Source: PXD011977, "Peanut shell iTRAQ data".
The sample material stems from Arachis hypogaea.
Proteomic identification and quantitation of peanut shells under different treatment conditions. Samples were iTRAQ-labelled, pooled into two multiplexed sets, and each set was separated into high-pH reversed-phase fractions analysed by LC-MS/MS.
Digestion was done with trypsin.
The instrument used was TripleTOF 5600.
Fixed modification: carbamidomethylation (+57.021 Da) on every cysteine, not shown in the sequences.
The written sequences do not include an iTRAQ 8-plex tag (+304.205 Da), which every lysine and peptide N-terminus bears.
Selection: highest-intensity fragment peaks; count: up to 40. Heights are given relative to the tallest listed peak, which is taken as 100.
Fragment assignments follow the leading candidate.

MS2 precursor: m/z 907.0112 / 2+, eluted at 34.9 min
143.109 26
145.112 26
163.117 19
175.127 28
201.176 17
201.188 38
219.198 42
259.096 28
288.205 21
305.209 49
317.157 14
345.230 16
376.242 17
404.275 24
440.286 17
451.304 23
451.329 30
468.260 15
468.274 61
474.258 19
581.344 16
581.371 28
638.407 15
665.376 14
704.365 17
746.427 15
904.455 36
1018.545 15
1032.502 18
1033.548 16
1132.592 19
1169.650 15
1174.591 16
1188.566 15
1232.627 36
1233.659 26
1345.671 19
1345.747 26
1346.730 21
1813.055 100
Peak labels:
- 468.274: b1
- 1232.627: y11
- 581.371: b2
- 1345.747: y12
- 288.205: y2
- 474.258: y4
- 440.286: a1
- 704.365: y6
- 345.230: y3
What it could be:
1) YITVQSLTEEGLR | 0.99
Formula: C73[13C]7H133N20[15N]O26 | Precursor error: +7.9 ppm | Intensity explained: 24% | Bond coverage: 6 of 12 | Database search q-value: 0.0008 | Measured neutral mass: 1812.008 Da